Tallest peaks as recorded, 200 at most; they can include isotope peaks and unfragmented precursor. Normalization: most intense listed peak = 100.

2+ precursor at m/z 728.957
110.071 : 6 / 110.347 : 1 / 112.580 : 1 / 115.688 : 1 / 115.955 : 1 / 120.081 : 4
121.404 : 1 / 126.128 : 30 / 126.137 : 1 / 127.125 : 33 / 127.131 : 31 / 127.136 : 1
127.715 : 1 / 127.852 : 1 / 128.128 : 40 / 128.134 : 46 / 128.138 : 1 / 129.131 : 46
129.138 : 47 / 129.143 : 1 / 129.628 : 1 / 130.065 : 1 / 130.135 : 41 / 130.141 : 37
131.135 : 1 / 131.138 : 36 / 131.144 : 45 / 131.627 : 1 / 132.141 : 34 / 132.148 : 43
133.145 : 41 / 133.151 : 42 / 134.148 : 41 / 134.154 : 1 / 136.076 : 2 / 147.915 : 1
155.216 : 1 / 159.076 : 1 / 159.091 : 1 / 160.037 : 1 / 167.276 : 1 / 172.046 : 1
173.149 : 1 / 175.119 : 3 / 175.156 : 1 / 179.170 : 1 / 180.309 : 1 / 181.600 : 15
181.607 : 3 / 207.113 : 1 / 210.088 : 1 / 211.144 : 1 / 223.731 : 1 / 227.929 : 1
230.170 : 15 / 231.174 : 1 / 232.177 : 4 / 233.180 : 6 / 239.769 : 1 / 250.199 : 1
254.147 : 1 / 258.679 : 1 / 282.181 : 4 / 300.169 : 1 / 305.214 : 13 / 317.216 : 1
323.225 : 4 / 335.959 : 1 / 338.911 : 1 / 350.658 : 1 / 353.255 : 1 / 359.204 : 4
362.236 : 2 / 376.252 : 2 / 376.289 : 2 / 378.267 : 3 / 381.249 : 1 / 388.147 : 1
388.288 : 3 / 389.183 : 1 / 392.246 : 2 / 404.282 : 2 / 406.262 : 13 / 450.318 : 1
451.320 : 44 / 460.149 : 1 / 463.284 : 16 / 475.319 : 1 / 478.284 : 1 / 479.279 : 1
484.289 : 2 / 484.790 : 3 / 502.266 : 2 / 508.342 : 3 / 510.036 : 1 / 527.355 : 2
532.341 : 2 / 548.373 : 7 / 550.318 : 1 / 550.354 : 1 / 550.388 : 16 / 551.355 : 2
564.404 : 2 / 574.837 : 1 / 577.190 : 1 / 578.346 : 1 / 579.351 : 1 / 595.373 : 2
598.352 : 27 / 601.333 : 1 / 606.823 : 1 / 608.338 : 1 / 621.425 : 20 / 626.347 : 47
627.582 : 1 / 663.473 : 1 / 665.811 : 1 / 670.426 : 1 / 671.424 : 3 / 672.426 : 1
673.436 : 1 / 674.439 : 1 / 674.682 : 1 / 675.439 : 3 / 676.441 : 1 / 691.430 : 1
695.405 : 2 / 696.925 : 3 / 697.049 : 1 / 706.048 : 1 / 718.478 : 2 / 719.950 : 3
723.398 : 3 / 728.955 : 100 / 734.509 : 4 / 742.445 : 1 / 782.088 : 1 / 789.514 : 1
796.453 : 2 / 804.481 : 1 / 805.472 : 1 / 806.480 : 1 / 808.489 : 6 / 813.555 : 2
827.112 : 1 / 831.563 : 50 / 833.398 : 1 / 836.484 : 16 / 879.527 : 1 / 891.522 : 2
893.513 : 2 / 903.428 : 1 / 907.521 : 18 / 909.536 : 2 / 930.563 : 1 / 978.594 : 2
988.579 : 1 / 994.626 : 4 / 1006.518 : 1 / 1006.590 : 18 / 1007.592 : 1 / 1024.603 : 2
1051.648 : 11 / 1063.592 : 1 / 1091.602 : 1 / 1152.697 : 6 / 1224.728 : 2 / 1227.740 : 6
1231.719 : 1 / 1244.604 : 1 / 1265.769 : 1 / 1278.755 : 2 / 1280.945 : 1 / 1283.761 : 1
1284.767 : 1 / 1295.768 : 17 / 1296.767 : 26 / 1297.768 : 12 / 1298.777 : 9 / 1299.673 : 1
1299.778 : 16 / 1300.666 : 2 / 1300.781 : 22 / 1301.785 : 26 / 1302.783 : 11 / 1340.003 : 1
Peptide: (+304.21)-TGYPLAVK(+304.21)
Est. probability: 99%
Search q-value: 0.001
Species: Mus musculus
Measured neutral mass: 1455.899 Da
Termini: one end was not made by the enzyme
Matched peaks: 728.96 is parent++ | 831.56 is y5+ | 626.35 is b3+ | 129.14 is reporter | 129.13 is reporter | 128.13 is reporter | 131.14 is reporter | 451.32 is y1+ | 132.15 is reporter | 133.15 is reporter | 134.15 is reporter | 130.14 is reporter | 133.15 is reporter | 128.13 is reporter | 130.14 is reporter | 131.14 is reporter | 132.14 is reporter | 127.13 is reporter | 127.13 is reporter | 126.13 is reporter | 598.35 is a3+ | 621.43 is y3+ | 1006.59 is b7+ | 907.52 is b6+ | 836.48 is b5+ | 463.28 is b2+ | 550.39 is y2+ | 406.26 is b1+ | 305.21 is tag ion | 1051.65 is y7+ | 808.49 is a5+ | 994.63 is y6+ | 282.18 is int PLA | 734.51 is y4+ | 723.40 is b4+ | 378.27 is a1+ | 719.95 is parent-H2O++ | 695.41 is a4+ | 136.08 is imm(Y) | 978.59 is a7+ | 381.25 is int PLAV | 879.53 is a6+ | 988.58 is b7-H2O+ | 211.14 is int PL | 1007.59 is b7+ isotope | 608.34 is b3-H2O+ | 129.14 is reporter | 134.15 is reporter | 128.14 is reporter | 127.14 is reporter | 131.14 is reporter

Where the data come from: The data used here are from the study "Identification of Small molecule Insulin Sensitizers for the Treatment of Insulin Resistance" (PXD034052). The material is from Mus musculus. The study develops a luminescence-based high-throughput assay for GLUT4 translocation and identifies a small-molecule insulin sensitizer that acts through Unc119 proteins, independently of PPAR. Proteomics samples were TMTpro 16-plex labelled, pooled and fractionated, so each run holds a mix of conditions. The sample: multiplex: pooled TMTpro-16plex channels of mixed experimental conditions. Enzyme used for proteolysis: trypsin. Run on Orbitrap Eclipse, fragmented with HCD.